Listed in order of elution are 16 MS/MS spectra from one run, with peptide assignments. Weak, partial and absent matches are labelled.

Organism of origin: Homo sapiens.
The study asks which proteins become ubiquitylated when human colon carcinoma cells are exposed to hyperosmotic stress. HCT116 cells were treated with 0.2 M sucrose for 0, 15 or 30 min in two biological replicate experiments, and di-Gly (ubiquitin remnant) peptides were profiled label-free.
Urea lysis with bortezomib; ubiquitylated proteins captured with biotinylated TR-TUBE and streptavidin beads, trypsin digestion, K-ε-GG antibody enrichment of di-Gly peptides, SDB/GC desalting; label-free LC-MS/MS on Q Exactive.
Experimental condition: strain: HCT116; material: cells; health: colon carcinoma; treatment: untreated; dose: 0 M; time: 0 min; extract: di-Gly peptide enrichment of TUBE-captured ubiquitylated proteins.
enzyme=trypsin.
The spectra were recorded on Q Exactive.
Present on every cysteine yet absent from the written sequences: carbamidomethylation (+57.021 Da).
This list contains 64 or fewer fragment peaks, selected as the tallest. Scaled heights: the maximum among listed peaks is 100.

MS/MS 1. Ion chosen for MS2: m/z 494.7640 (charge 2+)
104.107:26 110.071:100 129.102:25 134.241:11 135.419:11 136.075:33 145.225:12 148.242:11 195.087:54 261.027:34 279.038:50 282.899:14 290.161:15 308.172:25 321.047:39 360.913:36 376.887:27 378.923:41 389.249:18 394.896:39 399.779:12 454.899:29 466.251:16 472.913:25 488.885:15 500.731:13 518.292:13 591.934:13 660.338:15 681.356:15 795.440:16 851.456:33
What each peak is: imm H (110.071), y1-H2O (129.102), imm Y (136.075), b2 (195.087), b3-H2O (290.161), b3 (308.172), y2 (389.249), y3 (518.292), y4 (681.356), y6 (851.456)
Rank 1: HGLYEK[+114.0429]K
Match probability: 0.95
Other contenders: HGLYEKK[+114.0429] (0.05)
The doubt is over which residue is modified.
Intensity explained: 40%

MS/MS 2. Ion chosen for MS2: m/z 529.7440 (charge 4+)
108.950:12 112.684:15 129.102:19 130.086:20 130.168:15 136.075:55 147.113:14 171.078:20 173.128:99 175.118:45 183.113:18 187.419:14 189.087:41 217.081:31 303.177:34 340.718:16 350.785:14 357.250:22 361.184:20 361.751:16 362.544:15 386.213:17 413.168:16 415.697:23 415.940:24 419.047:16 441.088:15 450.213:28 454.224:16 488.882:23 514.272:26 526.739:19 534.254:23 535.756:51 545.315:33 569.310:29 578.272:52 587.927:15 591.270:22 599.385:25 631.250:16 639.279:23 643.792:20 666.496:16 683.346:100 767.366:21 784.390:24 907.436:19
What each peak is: imm Y (136.075), a2 (173.128), y1 (175.118), b2-H2O (183.113), int. SE-CO (189.087), int. SE (217.081), y2 (303.177), y3-CH4SO (386.213), b7^2+ (415.697), y3 (450.213), y6^2+ (454.224), y4-CH4SO (514.272), y7^2+ (535.756), b5 (569.310), y4 (578.272), y8-H2O^2+ (591.270), y14^3+ (639.279), y9^2+ (643.792), b6 (683.346), y6 (907.436)
Rank 1: SIRPDNM[+15.9949]SEYSK[+114.0429]QM[+15.9949]QR
Match probability: 0.99
Intensity explained: 59%

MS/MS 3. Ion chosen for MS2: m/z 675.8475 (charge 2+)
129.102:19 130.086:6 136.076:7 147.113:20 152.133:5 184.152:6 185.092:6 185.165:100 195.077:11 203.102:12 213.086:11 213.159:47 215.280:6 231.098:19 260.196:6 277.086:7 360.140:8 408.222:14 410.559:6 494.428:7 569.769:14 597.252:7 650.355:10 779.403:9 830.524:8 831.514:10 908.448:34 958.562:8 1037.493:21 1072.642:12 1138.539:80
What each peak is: y1-H2O (129.102), y1-NH3 (130.086), y1 (147.113), a2 (185.165), int. TE-CO (203.102), int. TE-H2O (213.086), b2 (213.159), int. TE (231.098), int. TEE (360.140), y3 (408.222), y8^2+ (569.769), y4 (650.355), y5 (779.403), y6 (908.448), y7 (1037.493), y8 (1138.539)
Rank 1: VITEEEK[+114.0429]NFK
Match probability: 0.99
Intensity explained: 79%

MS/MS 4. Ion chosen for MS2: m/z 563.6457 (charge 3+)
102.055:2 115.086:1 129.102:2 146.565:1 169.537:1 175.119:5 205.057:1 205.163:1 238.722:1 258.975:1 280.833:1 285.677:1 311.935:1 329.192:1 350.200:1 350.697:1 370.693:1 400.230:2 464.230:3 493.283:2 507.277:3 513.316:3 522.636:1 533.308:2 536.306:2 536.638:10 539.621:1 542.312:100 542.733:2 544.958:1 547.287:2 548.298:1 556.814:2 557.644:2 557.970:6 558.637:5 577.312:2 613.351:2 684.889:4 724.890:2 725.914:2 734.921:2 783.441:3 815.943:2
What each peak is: imm E (102.055), y1 (175.119), b4^2+ (285.677), y3-CH4SO (329.192), b5^2+ (350.200), y4-CH4SO (400.230), y4 (464.230), b8^2+ (507.277), y5-CH4SO (513.316), precursor-CH4SO^3+ (542.312), b9-NH3^2+ (548.298), b9^2+ (556.814), precursor-H2O^3+ (557.644), precursor-NH3^3+ (557.970), y5 (577.312), b10^2+ (613.351)
Rank 1: RKREELSNVLAAM[+15.9949]R
Match probability: 0.90
Intensity explained: 71%

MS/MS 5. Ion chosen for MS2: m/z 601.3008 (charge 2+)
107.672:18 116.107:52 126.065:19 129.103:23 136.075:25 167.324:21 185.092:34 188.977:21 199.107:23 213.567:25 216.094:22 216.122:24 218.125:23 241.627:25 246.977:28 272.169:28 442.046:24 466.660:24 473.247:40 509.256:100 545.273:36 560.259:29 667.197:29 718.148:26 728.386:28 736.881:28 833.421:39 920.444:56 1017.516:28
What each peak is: b2 (185.092), y2 (272.169), y8^2+ (509.256), y6 (833.421), y7 (920.444), y8 (1017.516)
Rank 1: [+42.0106]-AAPSDGFK[+114.0429]PR
Match probability: 0.90
Intensity explained: 32%

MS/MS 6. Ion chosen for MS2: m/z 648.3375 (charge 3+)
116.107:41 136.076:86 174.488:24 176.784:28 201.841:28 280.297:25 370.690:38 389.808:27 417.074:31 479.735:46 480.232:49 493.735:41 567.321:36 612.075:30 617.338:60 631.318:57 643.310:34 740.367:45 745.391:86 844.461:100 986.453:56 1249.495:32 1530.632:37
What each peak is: imm Y (136.076), b8^2+ (493.735), y4 (617.338), y5 (745.391), y6 (844.461), b8 (986.453)
Rank 1: HEKEIDAYIVQAK[+114.0429]ER
Match probability: 0.90
Intensity explained: 41%

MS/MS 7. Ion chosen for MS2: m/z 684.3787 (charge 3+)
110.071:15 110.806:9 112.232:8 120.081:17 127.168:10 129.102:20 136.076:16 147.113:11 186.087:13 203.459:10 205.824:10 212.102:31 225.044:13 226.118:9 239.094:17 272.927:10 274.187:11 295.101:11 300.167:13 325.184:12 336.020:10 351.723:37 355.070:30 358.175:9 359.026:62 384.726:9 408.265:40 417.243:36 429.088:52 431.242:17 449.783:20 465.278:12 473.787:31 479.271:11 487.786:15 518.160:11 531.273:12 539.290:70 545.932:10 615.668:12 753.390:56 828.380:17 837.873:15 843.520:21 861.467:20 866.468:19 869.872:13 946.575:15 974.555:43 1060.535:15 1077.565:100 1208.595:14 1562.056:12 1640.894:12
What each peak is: imm F (120.081), y1-H2O (129.102), imm Y (136.076), y1 (147.113), int. PNI (325.184), b8-NH3^2+ (479.271), b8^2+ (487.786), y10^2+ (539.290), y7 (753.390), b7 (843.520), y8 (866.468), b8 (974.555), y10-NH3 (1060.535), y10 (1077.565), y11 (1208.595)
Rank 1: RFKGQILMPNIGYGSNKK
Match probability: 0.90
Intensity explained: 38%

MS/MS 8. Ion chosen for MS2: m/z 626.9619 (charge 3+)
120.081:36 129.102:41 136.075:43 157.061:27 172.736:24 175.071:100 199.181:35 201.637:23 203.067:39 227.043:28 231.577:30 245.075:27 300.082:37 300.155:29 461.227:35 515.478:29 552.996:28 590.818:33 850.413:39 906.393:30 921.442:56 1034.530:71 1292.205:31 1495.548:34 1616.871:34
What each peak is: y1-H2O (129.102), a2 (175.071), b2 (203.067), int. DE (245.075), b3-H2O (300.082), int. ADL (300.155), y7^2+ (461.227), y6 (850.413), y7 (921.442), y8 (1034.530)
Rank 1: DSDEADLVLAK[+114.0429]EANM[+15.9949]K
Match probability: 0.90
Intensity explained: 50%

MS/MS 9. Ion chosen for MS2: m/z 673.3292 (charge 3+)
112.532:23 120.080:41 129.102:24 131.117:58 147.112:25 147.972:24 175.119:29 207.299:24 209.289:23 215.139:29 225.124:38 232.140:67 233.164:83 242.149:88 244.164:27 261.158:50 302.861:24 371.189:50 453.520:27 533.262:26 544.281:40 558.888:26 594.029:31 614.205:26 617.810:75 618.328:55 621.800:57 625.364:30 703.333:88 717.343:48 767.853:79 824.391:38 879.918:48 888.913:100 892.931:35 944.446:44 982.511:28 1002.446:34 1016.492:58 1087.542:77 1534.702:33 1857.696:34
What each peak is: y1 (175.119), b2-NH3 (225.124), b2 (242.149), b3 (371.189), y4 (618.328), y9^2+ (621.800), y10^2+ (703.333), y11^2+ (767.853), y12^2+ (824.391), y13-H2O^2+ (879.918), y13^2+ (888.913), y7 (982.511), y11 (1534.702)
Rank 1: IQEIEYMENHINSK[+114.0429]R
Match probability: 0.99
Intensity explained: 39%

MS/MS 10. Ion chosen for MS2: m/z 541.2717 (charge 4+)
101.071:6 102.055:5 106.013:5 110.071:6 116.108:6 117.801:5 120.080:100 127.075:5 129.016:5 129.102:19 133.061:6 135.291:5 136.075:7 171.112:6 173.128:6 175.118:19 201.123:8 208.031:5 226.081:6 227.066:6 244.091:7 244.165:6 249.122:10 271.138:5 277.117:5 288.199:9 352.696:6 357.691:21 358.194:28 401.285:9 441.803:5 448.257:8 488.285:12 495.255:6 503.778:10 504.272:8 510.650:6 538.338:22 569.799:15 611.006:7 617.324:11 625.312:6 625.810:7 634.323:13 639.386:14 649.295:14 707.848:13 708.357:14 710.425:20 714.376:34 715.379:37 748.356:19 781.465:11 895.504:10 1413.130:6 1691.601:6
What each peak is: imm Q (101.071), imm E (102.055), imm H (110.071), imm F (120.080), y1 (175.118), int. DQ (244.091), int. FE-CO (249.122), int. FE (277.117), y2 (288.199), y3 (401.285), y8^2+ (448.257), y9-NH3^2+ (503.778), y4 (538.338), y10^2+ (569.799), y11-H2O^2+ (625.312), y11-NH3^2+ (625.810), y11^2+ (634.323), y5 (639.386), b5 (649.295), y12^2+ (707.848), y12^2+ isotope (708.357), y6 (710.425), b6 (748.356), y7 (781.465), y8 (895.504)
Rank 1: TK[+114.0429]MSSVFEDQNAATHLIR
Match probability: 0.99
Intensity explained: 55%

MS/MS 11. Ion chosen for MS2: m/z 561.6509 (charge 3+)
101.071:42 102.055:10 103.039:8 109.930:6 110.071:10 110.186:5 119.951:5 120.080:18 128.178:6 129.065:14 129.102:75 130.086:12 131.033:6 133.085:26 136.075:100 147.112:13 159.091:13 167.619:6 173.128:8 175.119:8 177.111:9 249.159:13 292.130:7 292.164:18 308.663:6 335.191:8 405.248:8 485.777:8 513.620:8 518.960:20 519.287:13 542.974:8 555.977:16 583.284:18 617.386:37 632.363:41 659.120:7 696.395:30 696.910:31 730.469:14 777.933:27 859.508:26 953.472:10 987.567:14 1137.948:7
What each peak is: a2 (101.071), imm E (102.055), b2 (129.065), y1-H2O (129.102), y1-NH3 (130.086), imm Y (136.075), y1 (147.112), imm W (159.091), b3 (292.130), int. YK (292.164), int. KYI (405.248), y7-NH3^2+ (485.777), y11^3+ (518.960), precursor-NH3^3+ (555.977), b5 (583.284), y4 (617.386), y9^2+ (632.363), y5 (730.469), y11^2+ (777.933), y6 (859.508), b8 (953.472), y7 (987.567)
Rank 1: GAYKYIQELWRKK
Match probability: 0.99
Intensity explained: 68%

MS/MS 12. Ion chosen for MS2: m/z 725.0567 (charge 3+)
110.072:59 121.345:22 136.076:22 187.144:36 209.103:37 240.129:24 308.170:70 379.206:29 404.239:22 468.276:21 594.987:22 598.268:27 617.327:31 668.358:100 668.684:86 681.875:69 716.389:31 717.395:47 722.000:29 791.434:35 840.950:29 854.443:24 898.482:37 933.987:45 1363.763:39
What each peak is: imm H (110.072), b3 (308.170), b4 (379.206), y5 (617.327), y11^2+ (681.875), y6 (716.389), y12^2+ (717.395)
Rank 1: VAHADVFAPVK[+114.0429]AHVAELER
Match probability: 0.90
Intensity explained: 34%

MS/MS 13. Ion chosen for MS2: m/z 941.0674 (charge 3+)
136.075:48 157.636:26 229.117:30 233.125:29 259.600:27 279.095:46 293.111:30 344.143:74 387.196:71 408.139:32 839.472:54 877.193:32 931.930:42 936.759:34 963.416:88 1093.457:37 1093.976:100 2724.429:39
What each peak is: imm Y (136.075), b2 (229.117), int. DY (279.095), int. YE (293.111), b3 (344.143), y3 (387.196), int. EDY (408.139), y6 (839.472), y16^2+ (963.416)
Rank 1: VEDYEPYPDDGM[+15.9949]GYGDYPK[+114.0429]LPDR
Match probability: 0.90
Intensity explained: 56%

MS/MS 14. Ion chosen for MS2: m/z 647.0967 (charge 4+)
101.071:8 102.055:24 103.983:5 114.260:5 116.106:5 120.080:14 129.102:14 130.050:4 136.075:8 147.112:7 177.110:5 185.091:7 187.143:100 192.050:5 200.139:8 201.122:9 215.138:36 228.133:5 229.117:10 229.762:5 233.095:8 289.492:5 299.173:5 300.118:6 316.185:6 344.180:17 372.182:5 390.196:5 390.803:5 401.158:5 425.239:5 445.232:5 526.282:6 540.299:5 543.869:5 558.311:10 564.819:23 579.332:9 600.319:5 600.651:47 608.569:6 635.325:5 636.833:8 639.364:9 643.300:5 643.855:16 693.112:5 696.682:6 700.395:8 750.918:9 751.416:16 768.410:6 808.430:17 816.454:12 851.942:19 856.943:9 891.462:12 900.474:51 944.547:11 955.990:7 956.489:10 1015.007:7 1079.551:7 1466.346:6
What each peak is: imm Q (101.071), imm E (102.055), y1-H2O (129.102), y1 (147.112), int. PS (185.091), a2 (187.143), int. KA (200.139), int. EV-CO (201.122), b2 (215.138), int. EV (229.117), int. PSD (300.118), b3 (316.185), int. TLE (344.180), y3-H2O (372.182), y3 (390.196), b5-H2O (540.299), b5 (558.311), y9^2+ (579.332), y15^3+ (600.651), b6-H2O (639.364), y10^2+ (643.855), y11^2+ (700.395), y12^2+ (750.918), y12^2+ isotope (751.416), b7-H2O (768.410), y13^2+ (808.430), y6 (816.454), y14^2+ (851.942), y15-H2O^2+ (891.462), y15^2+ (900.474), y7 (944.547), y16-H2O^2+ (955.990), y16-NH3^2+ (956.489)
Rank 1: TITLEVEPSDTIENVKAK[+114.0429]IQDK
Match probability: 0.98
Intensity explained: 73%

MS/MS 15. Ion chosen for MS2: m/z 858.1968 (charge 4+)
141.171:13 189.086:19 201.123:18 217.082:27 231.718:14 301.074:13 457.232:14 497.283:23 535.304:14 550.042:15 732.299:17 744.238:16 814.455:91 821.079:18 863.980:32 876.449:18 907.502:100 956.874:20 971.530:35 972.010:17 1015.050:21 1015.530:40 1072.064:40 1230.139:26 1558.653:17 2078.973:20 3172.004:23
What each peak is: a2 (189.086), int. LS (201.123), b2 (217.082), y14^2+ (814.455), y15^2+ (863.980), y16^2+ (907.502), y17^2+ (971.530), y18^2+ (1015.050), y19^2+ (1072.064)
Rank 1: SEITNQLSVSDINSQSVGGARPK[+114.0429]QLFSLPSR
Match probability: 0.60

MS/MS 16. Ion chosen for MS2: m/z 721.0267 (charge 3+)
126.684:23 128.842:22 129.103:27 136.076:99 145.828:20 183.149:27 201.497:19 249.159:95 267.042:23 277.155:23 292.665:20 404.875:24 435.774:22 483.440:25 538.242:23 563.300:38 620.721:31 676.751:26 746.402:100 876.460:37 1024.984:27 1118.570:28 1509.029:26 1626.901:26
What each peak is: imm Y (136.076), a2 (249.159), b2 (277.155), y4 (563.300), y11^2+ (746.402), y7 (876.460)
Rank 1: IYDYDPLYK[+114.0429]EALQM[+15.9949]LR
Match probability: 0.90
Intensity explained: 47%